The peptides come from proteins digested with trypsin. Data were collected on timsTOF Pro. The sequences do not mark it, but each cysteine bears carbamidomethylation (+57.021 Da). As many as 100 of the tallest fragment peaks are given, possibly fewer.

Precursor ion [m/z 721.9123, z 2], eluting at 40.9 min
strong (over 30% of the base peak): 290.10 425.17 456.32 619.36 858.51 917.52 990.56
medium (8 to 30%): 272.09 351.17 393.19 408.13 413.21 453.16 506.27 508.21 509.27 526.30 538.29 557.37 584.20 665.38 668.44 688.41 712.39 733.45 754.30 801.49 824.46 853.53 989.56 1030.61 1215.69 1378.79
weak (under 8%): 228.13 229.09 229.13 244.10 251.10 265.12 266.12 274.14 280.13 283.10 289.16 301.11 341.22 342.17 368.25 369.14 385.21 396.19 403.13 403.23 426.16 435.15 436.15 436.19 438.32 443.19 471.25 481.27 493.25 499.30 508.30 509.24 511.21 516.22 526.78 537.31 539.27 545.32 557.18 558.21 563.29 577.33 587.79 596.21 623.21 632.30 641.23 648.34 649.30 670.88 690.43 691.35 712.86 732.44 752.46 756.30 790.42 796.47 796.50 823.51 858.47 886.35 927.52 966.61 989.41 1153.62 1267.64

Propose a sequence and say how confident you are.
INNALGQILLAM[Oxidation]R, probability 0.99

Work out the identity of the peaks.
393.19 = y3; 506.27 = y4; 619.36 = y5; 732.44 = y6; 917.52 = y8; 1030.61 = y9; 1215.69 = y11; 665.38 = y12^2+; 228.13 = b2; 342.17 = b3; 413.21 = b4; 526.30 = b5; 824.46 = b8; 668.44 = y6-CH4SO; 796.50 = y7-CH4SO; 853.53 = y8-CH4SO; 966.61 = y9-CH4SO; 396.19 = b4-NH3; 509.27 = b5-NH3; 796.47 = a8
Another precursor seems to contribute: SSDYMGLMTPVLK (2+, m/z 721.36): 290.10 = b3; 453.16 = b4; 456.32 = y4; 557.37 = y5; 584.20 = b5; 754.30 = b7; 801.49 = y7; 858.51 = y8; 989.56 = y9; 1267.64 = y11